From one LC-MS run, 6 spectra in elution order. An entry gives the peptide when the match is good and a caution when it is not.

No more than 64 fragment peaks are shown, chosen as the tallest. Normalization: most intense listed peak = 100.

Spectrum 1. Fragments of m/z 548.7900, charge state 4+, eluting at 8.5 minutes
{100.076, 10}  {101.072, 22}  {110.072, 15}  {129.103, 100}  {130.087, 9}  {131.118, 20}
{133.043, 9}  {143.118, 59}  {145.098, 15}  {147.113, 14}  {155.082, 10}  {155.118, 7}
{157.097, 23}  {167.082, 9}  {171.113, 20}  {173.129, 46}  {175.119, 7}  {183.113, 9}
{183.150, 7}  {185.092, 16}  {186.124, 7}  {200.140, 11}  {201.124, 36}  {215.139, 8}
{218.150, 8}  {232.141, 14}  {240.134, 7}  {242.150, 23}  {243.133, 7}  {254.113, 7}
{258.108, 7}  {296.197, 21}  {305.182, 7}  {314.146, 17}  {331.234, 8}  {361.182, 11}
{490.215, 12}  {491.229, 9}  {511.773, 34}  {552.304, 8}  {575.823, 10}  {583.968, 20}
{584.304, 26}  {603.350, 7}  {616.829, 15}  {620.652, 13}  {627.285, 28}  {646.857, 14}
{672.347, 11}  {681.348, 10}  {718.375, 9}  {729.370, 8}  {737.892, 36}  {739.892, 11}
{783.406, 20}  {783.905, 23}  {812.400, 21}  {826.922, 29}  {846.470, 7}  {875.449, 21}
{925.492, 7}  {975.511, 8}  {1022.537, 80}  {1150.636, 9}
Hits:
- LSLQPSSGEAAKPLGKHEEGR as its M+1 isotope	possible
- LSLQ[Deamidated]PSSGEAAKPLGKHEEGR	possible
Organism: Homo sapiens; Neutral mass: 2191.131 Da (M+1 peak)
Peak assignments (first sequence):
Q immonium 101.072
H immonium 110.072
LG-CO internal 143.118
PS-CO internal 157.097
PS-H2O internal 167.082
LG internal 171.113
a2 173.129
y1 175.119
b2-H2O 183.113
PS internal 185.092
GK internal 186.124
AK internal 200.140
b2 201.124
y2 232.141
LQ internal 242.150
GEA internal 258.108
b3-H2O 296.197
y5²⁺ 314.146
y3 361.182
y9²⁺ 511.773
y10²⁺ 575.823
y17³⁺ 583.968
y17³⁺+i 584.304
y5 627.285
y12²⁺ 646.857
y14²⁺ 739.892
y15²⁺ 783.406
y15²⁺+i 783.905
y7 812.400
y16²⁺ 826.922
y17²⁺ 875.449
y8 925.492
y9 1022.537
y10 1150.636

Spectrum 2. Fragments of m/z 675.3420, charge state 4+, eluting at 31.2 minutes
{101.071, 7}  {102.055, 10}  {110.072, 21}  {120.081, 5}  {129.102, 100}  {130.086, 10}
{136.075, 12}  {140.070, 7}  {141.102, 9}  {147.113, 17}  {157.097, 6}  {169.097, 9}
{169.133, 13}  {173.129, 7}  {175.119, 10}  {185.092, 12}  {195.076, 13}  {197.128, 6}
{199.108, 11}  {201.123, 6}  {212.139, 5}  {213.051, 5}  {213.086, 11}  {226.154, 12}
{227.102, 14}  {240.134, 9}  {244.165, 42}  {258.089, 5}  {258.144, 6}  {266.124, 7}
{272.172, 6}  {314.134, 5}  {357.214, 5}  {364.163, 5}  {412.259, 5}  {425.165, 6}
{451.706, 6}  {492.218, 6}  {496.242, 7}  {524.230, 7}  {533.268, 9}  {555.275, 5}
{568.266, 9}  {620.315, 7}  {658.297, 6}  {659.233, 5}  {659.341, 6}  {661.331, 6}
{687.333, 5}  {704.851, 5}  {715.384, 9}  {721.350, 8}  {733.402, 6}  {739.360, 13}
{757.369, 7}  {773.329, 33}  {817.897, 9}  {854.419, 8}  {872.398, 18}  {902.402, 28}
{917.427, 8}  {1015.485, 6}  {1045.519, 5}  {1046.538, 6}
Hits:
- ETDPVKSPPLPEHQKIPC[Carbamidomethyl]NSAEPK	probable
Molecular formula: C117H188N32O39S; Intensity explained: 52%; Organism: Homo sapiens; Neutral mass: 2697.339 Da
Peak assignments:
Q immonium 101.071
a1 102.055
H immonium 110.072
y1-H2O 129.102
y1-NH3 130.086
y1 147.113
b2-H2O 213.086
y2-H2O 226.154
y2 244.165
TDP internal 314.134
PEH internal 364.163
b4-H2O 425.165
y8²⁺ 451.706
PEHQ internal 492.218
b5-H2O 524.230
PEHQK internal 620.315
y12²⁺ 704.851
PEHQKI internal 733.402
b7-H2O 739.360
b7 757.369
y14²⁺ 817.897
b8 854.419
y8 902.402
y9 1015.485
b10-H2O 1046.538

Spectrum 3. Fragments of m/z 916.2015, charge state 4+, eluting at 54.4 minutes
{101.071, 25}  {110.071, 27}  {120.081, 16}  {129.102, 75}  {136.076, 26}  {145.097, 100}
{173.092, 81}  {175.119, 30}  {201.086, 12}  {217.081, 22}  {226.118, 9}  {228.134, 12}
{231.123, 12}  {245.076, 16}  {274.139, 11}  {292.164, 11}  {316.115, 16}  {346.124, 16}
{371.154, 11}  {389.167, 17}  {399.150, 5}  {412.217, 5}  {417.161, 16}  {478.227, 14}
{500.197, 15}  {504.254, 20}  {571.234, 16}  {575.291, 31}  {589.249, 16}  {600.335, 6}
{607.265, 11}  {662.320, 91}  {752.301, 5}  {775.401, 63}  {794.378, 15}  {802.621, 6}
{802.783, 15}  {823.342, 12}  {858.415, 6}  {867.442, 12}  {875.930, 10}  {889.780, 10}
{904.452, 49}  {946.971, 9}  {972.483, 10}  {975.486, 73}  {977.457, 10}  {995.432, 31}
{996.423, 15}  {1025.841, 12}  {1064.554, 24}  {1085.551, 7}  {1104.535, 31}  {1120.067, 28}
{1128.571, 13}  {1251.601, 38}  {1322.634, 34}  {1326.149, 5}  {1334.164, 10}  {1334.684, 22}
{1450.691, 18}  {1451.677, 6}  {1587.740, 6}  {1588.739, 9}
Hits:
- TATDEAYKDPSNLQGKVQKHQAFEAELSANQSR	confident
Molecular formula: C155H245N47O56; Intensity explained: 81%; Organism: Homo sapiens; Neutral mass: 3660.777 Da
Peak assignments:
Q immonium 101.071
H immonium 110.071
F immonium 120.081
Y immonium 136.076
a2 145.097
b2 173.092
y1 175.119
EA internal 201.086
TD internal 217.081
NL internal 228.134
DE internal 245.076
b3 274.139
YK internal 292.164
DEA internal 316.115
TDE internal 346.124
b4-H2O 371.154
b4 389.167
PSNL internal 412.217
ATDE internal 417.161
AYKD internal 478.227
b5-H2O 500.197
y4 504.254
b6-H2O 571.234
y5 575.291
b6 589.249
y6 662.320
b7 752.301
y7 775.401
y14²⁺ 794.378
y15²⁺ 858.415
y24³⁺ 889.780
y8 904.452
y9 975.486
b9 995.432
y19²⁺ 1064.554
y10 1104.535
y20-NH3²⁺ 1120.067
y20²⁺ 1128.571
y11 1251.601
y12 1322.634
y24²⁺ 1334.164
y13 1450.691
y14 1587.740
y14+i 1588.739

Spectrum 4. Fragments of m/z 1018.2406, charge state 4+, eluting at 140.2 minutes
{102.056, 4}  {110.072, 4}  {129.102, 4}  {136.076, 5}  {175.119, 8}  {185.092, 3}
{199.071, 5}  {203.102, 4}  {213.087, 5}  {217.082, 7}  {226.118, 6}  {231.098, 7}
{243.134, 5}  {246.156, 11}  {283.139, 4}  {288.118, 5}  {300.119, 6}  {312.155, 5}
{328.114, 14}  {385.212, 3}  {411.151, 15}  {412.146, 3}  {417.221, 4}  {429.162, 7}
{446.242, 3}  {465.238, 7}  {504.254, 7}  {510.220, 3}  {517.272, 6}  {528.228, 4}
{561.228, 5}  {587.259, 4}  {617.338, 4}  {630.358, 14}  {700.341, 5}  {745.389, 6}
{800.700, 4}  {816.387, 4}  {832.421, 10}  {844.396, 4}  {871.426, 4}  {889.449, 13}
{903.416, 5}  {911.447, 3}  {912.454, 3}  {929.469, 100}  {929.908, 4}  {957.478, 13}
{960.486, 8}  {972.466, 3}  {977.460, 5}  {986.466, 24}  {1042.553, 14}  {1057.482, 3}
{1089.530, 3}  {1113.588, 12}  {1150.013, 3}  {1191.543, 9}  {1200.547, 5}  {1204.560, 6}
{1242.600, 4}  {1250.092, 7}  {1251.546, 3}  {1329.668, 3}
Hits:
- TEAGAETRSPGKAEAESDALPDDTVIESEALPSDIAAEAR	confident
Molecular formula: C168H273N47O70; Intensity explained: 71%; Organism: Homo sapiens; Neutral mass: 4068.933 Da
Peak assignments:
E immonium 102.056
y1 175.119
SP internal 185.092
ES-H2O internal 199.071
a2 203.102
b2-H2O 213.087
ES internal 217.082
b2 231.098
IE internal 243.134
y2 246.156
AES internal 288.118
PSD internal 300.119
PDD internal 328.114
PDDT internal 429.162
y4 446.242
y9²⁺ 465.238
y5 517.272
PDDTV internal 528.228
y6 630.358
y7 745.389
b24³⁺ 800.700
b8 816.387
y8 832.421
b26³⁺ 871.426
b9 903.416
y9-H2O 911.447
y9-NH3 912.454
y9 929.469
b20-H2O²⁺ 977.460
b20²⁺ 986.466
y10 1042.553
b11 1057.482
y11 1113.588
b23²⁺ 1150.013
b24-H2O²⁺ 1191.543
b24²⁺ 1200.547
b25²⁺ 1250.092
y13 1329.668

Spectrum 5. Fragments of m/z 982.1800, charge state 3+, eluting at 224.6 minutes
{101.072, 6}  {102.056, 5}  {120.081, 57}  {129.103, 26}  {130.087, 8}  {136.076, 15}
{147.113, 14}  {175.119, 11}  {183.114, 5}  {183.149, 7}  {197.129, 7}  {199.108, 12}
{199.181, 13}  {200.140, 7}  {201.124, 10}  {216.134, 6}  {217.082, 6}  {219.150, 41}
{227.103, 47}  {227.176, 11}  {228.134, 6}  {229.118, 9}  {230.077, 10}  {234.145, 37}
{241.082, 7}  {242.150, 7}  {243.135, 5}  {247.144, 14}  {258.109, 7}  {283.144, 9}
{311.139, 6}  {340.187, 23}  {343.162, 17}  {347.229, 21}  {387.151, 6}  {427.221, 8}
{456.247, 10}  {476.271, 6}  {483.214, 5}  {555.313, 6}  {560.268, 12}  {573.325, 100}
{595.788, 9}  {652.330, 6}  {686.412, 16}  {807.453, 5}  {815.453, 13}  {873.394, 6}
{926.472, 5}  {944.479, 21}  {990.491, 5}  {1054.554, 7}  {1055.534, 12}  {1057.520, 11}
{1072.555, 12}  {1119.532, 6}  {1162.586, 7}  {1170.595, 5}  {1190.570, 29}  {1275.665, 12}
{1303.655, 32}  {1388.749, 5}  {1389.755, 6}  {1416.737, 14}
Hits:
- FVSEEIEREAIILDNLQEELPEISK as its M+1 isotope	probable
Molecular formula: C130H211N31O46; Intensity explained: 85%; Organism: Homo sapiens; Neutral mass: 2943.518 Da (M+1 peak)
Peak assignments:
Q immonium 101.072
E immonium 102.056
F immonium 120.081
y1-H2O 129.103
y1-NH3 130.087
y1 147.113
IS-H2O internal 183.114
PE-CO internal 199.108
II-CO internal 199.181
NL-CO internal 200.140
IS internal 201.124
y2-H2O 216.134
SE internal 217.082
a2 219.150
PE internal 227.103
II internal 227.176
NL internal 228.134
LD internal 229.118
DN internal 230.077
y2 234.145
LQ internal 242.150
EI internal 243.135
b2 247.144
QE internal 258.109
ELP internal 340.187
LDN internal 343.162
y3 347.229
QEE internal 387.151
PEIS internal 427.221
ILDN internal 456.247
y4 476.271
y5-H2O 555.313
b9²⁺ 560.268
y5 573.325
b10²⁺ 595.788
b11²⁺ 652.330
y6 686.412
y7 815.453
b8 990.491
y9-NH3 1055.534
y9 1072.555
b9 1119.532
b10 1190.570
a11 1275.665
b11 1303.655
a12 1388.749
a12+i 1389.755
b12 1416.737

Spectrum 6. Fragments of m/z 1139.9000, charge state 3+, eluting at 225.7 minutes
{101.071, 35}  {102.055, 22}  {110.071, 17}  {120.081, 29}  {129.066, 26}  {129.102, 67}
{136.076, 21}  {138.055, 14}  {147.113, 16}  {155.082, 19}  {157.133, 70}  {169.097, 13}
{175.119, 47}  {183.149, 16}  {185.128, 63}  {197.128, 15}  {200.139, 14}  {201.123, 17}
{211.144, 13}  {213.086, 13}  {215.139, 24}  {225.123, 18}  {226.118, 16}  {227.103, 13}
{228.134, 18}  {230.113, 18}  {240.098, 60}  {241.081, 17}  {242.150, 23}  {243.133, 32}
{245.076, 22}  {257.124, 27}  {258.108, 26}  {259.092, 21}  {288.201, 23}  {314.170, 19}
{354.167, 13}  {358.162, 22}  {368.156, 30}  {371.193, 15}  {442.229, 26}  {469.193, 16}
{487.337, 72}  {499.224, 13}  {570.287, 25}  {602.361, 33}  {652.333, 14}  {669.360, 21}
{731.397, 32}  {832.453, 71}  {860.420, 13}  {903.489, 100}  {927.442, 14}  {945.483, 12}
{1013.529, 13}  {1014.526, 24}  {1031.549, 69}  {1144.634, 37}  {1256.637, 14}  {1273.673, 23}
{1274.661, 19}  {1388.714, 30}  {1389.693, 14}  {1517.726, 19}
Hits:
- ALEQQVEEMKTQLEELEDELQATEDAKLR as its M+1 isotope	probable
Molecular formula: C143H238N38O56S; Intensity explained: 74%; Organism: Homo sapiens; Neutral mass: 3416.678 Da (M+1 peak)
Peak assignments:
Q immonium 101.071
E immonium 102.055
a2 157.133
y1 175.119
b2 185.128
y3-NH3²⁺ 200.139
LE-CO internal 215.139
LE-H2O internal 225.123
QV internal 228.134
TQ internal 230.113
EQ-H2O internal 240.098
EE-H2O internal 241.081
QL internal 242.150
LE internal 243.133
ED internal 245.076
QQ internal 257.124
EQ internal 258.108
EE internal 259.092
y2 288.201
b3 314.170
VEE internal 358.162
LEQ internal 371.193
b4 442.229
y4 487.337
b5 570.287
y5 602.361
b6-NH3 652.333
b6 669.360
y6 731.397
y7 832.453
y8 903.489
b8 927.442
y9-H2O 1013.529
y9-NH3 1014.526
y9 1031.549
y10 1144.634
y11-NH3 1256.637
y11 1273.673
y12 1388.714
y13 1517.726

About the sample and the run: Sample species: Homo sapiens. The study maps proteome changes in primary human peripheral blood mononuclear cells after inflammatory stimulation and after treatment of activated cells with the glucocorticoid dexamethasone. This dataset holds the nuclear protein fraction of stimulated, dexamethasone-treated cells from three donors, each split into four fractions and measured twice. Conditions of this sample: material: peripheral blood mononuclear cells; treatment: inflammatory stimulation plus dexamethasone; extract: nuclear proteins; method: Q Exactive LC-MS/MS. Protein cleavage by trypsin. Fragmentation used: HCD.